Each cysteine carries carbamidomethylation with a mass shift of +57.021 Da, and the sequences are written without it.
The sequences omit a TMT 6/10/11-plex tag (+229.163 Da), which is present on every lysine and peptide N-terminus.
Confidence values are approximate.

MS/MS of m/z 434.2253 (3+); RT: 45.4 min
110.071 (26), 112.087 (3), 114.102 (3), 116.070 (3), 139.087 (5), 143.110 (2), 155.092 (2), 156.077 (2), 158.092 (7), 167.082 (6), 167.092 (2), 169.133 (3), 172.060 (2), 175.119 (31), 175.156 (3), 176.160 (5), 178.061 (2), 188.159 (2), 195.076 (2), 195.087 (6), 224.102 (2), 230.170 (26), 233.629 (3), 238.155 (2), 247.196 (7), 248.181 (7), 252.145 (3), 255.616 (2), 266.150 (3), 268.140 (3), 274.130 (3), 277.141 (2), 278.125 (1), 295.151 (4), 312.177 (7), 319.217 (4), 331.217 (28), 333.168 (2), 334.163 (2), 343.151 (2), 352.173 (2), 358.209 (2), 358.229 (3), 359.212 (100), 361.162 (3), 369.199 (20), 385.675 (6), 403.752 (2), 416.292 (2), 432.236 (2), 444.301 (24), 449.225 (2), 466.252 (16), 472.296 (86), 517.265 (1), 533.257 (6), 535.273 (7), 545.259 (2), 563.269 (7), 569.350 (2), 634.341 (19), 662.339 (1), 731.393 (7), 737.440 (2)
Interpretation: ELPVS[Phospho]PGHR (confidence 99%)
Molecular formula: C51[13C]4H91N15[15N]O18P | Monoisotopic mass: 1299.6539 Da | Mass error: +0.1 ppm | Intensity explained: 78% | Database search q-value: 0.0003 | Protein: Nuclear factor erythroid 2-related factor 2 (NFE2L2, Q16236) | Order taken from the database: V4-S5
Fragment ions: b1+ at 359.212 | b2+ at 472.296 | y1+ at 175.119 | a1+ at 331.217 | imm(H) at 110.071 | cleaved tag at 230.170 | a2+ at 444.301 | y3+ at 369.199 | y6-H3PO4+ at 634.341 | y4+ at 466.252 | y5-H3PO4+ at 535.273 | y1-NH3+ at 158.092 | y7-H3PO4+ at 731.393 | y2+ at 312.177 | internal-GH at 195.087 | y2-NH3+ at 295.151 | y4++ at 233.629 | imm(R-NH3) at 112.087 | y5-H3PO4++ at 268.140 | b3+ at 569.350 | b5-H3PO4+ at 737.440 | y4-NH3+ at 449.225 | internal-GH-CO at 167.092 | y3-NH3+ at 352.173

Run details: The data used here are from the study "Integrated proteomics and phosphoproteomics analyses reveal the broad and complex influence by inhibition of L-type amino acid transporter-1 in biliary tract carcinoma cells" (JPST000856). Origin (species): Homo sapiens. Recorded for this sample: strain: KKU-213; material: biliary tract cancer cells; extract: IMAC phosphopeptide enrichment. The protease used was trypsin. Source instrument: Q Exactive.